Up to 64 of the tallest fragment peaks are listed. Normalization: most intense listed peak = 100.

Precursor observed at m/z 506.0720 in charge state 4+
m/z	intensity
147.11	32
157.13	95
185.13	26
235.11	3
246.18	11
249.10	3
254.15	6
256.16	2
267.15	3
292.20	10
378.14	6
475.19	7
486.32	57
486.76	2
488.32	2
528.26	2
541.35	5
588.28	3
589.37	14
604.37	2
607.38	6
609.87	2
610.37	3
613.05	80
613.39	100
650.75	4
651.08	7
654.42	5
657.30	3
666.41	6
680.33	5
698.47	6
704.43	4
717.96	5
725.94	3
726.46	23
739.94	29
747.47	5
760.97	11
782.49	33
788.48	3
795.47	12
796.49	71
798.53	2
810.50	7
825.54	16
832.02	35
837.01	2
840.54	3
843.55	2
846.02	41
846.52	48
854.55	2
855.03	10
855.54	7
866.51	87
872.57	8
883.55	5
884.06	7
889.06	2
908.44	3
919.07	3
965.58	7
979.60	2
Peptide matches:
#1 AIASLLRLPDVPRIFLVK (fairly confident)
Precursor mass error: +1.4 ppm; Bonds covered: 6 of 17; Protein match: Solute carrier family 67 member A1 (SLC67A1, Q96BI1); Protein positions: 230-247; Measured neutral mass: 2020.259 Da; Order not shown by the fragments: A1-I2, S4-D10, P12-L16
Ions assigned: 147.11 y1; 246.18 y2; 872.57 y7; 486.32 y8 2+; 883.55 y15 2+; 589.37 y15 3+; 919.07 y16 2+; 613.05 y16 3+; 185.13 b2; 256.16 b3; 488.32 y4-H2O; 855.54 y7-NH3; 717.96 y12-H2O 2+; 157.13 a2; 726.46 int(PRIFLV); 613.39 y16 3+ M+1; 884.06 y15 2+ M+1

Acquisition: Sampled organism(s): Homo sapiens. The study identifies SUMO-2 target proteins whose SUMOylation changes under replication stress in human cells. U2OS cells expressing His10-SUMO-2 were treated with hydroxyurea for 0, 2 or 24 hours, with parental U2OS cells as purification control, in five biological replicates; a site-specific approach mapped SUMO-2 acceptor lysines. The proteins underwent trypsin digestion. Note that fragmentation was by HCD.